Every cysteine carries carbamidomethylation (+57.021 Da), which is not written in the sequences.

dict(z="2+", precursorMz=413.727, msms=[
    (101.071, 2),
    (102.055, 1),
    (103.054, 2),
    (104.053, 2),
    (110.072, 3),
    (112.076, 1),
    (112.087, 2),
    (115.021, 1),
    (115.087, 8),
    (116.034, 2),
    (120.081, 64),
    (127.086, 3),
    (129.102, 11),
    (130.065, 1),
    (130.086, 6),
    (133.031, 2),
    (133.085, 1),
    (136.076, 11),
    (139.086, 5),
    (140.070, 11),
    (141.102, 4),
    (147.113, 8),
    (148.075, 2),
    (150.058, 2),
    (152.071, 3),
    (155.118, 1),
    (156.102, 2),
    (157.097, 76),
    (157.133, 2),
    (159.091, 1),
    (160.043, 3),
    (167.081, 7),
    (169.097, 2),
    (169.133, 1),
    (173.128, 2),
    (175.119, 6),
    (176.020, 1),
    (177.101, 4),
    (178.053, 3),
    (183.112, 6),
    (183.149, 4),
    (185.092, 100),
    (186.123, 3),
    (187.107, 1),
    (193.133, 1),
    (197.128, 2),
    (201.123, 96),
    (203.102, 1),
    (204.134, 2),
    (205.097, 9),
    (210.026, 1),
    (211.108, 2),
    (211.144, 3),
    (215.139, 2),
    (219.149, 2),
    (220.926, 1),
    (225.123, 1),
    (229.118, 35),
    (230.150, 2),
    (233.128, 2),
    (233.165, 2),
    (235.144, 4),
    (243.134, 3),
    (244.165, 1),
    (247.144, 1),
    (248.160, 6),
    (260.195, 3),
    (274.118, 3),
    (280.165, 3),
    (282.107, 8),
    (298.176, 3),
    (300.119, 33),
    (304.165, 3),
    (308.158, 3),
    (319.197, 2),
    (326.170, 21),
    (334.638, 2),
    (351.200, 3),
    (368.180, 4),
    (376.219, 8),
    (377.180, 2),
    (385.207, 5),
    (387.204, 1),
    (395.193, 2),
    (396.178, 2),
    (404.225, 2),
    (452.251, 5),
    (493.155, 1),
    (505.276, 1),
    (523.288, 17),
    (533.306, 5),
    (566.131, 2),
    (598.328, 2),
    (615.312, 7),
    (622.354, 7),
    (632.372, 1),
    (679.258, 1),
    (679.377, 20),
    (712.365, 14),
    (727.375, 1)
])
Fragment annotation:
y(1) +K 147.113
y(2) +T 248.160
y(3) +A 319.197
y(4) +G 376.219
y(5) +F 523.288
y(6) +V 622.354
y(7) +G 679.377
b(2) +FG 205.097
b(3) +V 304.165
y(1)-H2O 129.102
y(1)-NH3 130.086
y(2)-H2O 230.150
y(5)-H2O 505.276
a(2) 177.101
int. FGAT 377.180
imm F 120.081
First choice: FGVFGATK [99%]
Modified residues: none; Formula: C40H59N9O10; Calculated mass: 825.4385 Da; Bonds covered: 7 of 7; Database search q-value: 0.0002

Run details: Digest: trypsin. Charge deconvolution was applied to those fragments whose charge was readable.